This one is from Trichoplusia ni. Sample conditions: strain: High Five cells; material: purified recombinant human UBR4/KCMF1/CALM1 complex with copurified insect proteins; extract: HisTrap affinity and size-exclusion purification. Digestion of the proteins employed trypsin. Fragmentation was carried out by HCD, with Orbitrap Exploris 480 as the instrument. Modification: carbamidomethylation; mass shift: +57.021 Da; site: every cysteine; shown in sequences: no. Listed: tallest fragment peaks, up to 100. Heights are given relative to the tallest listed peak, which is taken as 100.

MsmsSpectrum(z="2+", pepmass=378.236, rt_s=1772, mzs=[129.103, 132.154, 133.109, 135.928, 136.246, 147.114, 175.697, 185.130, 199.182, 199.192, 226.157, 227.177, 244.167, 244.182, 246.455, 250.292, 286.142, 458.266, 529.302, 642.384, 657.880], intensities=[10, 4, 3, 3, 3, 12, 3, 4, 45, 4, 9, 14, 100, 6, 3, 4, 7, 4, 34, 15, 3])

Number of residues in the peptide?
It contains 7 residues.

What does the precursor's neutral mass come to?
Neutral mass: 754.457 Da; formula: (m/z − 1.00728) × 2.

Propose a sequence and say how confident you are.
1) LLAVDPK [firm, 99%]

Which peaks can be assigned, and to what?
129.103: y1-H2O+; 147.114: y1+; 185.130: int. LA; 199.182: a2+; 226.157: y2-H2O+; 227.177: b2+; 244.167: y2+; 286.142: int. AVD; 458.266: y4+; 529.302: y5+; 642.384: y6+

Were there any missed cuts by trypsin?
Missed sites: 0.

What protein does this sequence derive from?
procollagen-proline 4-dioxygenase (LOC113497383, A0A7E5VX81), residues 238 to 244.

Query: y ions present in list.
y1, y2, y4, y5 and y6.

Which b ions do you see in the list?
b2.